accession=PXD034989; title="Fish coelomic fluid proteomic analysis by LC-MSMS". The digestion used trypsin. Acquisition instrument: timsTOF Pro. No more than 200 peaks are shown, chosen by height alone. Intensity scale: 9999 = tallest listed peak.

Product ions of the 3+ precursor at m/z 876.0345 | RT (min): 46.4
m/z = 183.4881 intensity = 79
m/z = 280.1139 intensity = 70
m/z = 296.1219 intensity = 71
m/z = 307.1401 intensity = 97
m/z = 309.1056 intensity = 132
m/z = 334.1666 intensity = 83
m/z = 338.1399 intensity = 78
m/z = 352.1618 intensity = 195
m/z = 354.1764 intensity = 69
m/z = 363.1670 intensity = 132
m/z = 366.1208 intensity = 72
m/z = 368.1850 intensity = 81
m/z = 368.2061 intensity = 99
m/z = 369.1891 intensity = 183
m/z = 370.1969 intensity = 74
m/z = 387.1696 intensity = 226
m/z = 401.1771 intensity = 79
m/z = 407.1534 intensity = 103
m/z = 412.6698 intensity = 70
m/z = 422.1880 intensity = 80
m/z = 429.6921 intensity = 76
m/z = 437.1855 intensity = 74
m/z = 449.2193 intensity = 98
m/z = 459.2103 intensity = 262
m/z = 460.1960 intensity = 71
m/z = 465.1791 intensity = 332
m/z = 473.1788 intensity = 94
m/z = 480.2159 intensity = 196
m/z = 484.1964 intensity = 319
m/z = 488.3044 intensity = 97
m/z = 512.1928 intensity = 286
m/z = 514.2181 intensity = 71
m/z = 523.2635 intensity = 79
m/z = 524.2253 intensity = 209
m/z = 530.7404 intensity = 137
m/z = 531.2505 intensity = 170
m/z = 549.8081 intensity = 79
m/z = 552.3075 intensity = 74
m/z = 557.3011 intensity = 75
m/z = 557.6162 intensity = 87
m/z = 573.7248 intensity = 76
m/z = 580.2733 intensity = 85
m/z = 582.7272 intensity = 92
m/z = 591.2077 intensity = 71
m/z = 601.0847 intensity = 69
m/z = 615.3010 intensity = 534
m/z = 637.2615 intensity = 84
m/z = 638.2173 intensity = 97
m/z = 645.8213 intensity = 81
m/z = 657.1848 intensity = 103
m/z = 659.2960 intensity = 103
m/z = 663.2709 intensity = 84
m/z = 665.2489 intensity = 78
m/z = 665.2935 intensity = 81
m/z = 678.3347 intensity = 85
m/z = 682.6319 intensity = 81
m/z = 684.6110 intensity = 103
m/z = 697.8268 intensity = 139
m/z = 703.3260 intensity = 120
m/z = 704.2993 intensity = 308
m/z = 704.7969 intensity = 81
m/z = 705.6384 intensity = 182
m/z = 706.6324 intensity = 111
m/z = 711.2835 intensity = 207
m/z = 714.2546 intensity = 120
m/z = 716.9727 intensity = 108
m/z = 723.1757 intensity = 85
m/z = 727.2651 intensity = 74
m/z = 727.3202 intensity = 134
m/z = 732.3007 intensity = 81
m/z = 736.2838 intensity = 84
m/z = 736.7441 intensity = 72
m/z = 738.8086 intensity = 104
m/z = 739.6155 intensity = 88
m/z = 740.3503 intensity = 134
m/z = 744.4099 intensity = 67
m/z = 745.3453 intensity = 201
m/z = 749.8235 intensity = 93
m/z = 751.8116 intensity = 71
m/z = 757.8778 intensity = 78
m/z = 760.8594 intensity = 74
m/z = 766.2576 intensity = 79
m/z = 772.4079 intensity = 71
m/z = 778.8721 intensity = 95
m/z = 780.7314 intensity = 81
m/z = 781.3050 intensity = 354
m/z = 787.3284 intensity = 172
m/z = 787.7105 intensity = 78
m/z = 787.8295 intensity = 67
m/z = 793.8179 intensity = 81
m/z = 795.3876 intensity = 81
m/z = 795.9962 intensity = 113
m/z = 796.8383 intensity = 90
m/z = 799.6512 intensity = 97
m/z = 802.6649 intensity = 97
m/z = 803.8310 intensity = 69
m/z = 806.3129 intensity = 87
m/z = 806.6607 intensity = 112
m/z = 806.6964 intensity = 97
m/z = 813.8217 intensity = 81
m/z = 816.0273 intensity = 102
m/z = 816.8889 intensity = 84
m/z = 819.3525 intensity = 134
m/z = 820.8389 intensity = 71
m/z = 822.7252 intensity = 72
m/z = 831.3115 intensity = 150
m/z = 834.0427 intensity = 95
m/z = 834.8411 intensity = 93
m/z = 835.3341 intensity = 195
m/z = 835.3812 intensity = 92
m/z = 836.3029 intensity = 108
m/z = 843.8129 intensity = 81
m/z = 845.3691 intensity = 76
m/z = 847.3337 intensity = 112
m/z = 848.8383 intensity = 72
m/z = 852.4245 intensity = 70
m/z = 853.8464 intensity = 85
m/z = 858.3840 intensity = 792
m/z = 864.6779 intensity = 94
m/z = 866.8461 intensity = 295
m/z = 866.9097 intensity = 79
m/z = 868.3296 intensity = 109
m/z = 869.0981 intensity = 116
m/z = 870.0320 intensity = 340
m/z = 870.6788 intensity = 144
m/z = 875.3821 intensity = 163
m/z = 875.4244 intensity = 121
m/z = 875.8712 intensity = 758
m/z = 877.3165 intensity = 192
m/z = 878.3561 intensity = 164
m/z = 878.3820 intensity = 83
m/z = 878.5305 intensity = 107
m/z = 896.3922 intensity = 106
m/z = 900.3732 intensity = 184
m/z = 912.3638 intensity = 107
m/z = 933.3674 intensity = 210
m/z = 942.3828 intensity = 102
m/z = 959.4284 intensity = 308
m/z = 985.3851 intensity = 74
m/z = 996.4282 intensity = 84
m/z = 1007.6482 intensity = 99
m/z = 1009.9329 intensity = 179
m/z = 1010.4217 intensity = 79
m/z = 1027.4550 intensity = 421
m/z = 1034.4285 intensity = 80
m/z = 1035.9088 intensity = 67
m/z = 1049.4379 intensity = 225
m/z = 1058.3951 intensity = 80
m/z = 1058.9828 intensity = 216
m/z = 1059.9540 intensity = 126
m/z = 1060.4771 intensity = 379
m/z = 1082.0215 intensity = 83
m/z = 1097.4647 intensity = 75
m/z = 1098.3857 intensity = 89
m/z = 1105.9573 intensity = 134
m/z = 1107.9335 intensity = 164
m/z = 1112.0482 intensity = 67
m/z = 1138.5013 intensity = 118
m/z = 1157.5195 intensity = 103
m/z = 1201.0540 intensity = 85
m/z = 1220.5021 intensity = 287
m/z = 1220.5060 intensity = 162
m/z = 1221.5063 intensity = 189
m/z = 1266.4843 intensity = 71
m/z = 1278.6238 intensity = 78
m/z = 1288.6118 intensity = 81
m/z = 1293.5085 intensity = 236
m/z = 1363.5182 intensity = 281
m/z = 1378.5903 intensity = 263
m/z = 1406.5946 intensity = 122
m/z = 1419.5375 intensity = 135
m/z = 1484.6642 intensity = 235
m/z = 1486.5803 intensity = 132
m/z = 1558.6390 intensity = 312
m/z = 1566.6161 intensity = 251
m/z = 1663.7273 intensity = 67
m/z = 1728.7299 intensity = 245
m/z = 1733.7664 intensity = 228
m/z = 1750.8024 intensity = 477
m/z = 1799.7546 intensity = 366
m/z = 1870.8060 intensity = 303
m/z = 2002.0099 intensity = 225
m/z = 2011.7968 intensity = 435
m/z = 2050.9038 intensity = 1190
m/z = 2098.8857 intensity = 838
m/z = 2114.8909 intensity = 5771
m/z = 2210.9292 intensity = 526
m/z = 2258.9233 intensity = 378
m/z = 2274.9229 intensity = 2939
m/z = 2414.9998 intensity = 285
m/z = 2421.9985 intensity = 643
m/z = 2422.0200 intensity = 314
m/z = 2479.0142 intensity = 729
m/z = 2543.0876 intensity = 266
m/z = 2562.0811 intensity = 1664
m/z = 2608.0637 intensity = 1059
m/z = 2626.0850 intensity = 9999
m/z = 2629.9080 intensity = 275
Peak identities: 352.1618 b3; 387.1696 internal PM(ox)AA; 429.6921 y7(2+); 459.2103 y3; 480.2159 y8(2+); 484.1964 a4; 512.1928 b4; 524.2253 internal PM(ox)AAH; 530.7404 y9(2+); 573.7248 b10-H2O(2+); 582.7272 b10(2+); 615.3010 y5; 727.3202 y6-NH3; 787.3284 y13-H2O(2+); 787.8295 y13-H2O(2+) 13C; 858.3840 y7; 870.0320 p-H2O(3+); 933.3674 b16-NH3(2+); 959.4284 y8; 1049.4379 y18-NH3(2+); 1060.4771 y9; 1220.5060 y10; 1221.5063 y10 13C; 1293.5085 b11; 1566.6161 b13; 1728.7299 y14; 1799.7546 y15; 1870.8060 y16; 2011.7968 b17; 2050.9038 y18-CH4SO; 2114.8909 y18; 2210.9292 y19-CH4SO; 2274.9229 y19; 2414.9998 y21-CH4SO; 2421.9985 y20; 2479.0142 y21; 2626.0850 p
Top hit: FGFC(cam)PM(ox)AAHEELC(cam)TTNEGVM(ox)HR
Chance of being right: 0.99
Modified residues: carbamidomethylation on C4, oxidation on M6, carbamidomethylation on C13 and oxidation on M20
Formula: C109H164N32O36S4
Calculated monoisotopic mass: 2625.0869 Da
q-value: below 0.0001
Protein match: Fibronectin (fn1b, A0A8C9ZX75)
Position in protein: 434-455
Residues whose order the peaks leave open: P5-M6, H9-E10, N16-E17, G18-V19, M20-R22